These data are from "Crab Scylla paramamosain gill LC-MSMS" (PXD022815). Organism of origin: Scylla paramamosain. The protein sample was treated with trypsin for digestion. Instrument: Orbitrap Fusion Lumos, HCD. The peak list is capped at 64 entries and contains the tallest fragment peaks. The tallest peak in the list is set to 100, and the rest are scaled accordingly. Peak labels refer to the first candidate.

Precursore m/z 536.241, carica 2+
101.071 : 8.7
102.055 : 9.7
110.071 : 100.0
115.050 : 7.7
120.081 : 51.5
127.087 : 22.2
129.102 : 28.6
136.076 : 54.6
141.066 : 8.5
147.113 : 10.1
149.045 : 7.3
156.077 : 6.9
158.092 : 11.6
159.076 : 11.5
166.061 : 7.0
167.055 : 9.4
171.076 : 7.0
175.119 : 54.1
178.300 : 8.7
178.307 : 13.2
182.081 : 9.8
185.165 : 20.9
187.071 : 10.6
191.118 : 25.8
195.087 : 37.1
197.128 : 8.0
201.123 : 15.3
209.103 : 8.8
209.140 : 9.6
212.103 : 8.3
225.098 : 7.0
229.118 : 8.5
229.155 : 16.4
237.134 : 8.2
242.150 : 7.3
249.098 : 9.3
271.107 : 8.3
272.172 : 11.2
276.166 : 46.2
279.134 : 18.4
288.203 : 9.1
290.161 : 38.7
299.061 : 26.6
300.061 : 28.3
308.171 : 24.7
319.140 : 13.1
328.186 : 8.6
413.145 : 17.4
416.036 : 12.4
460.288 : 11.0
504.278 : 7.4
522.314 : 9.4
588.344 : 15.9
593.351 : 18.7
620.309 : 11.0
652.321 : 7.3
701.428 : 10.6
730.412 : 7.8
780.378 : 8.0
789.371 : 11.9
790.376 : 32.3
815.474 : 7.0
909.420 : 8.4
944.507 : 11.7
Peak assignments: 120.081 immonium F; 158.092 y(1)-NH3; 175.119 y(1); 191.118 a(2); 276.166 y(2); 504.278 y(4); 789.371 y(7)-CH4SO
First choice: AFSM(+15.99)DLDTR (prob. 40%)
Observed mass: 1070.467 Da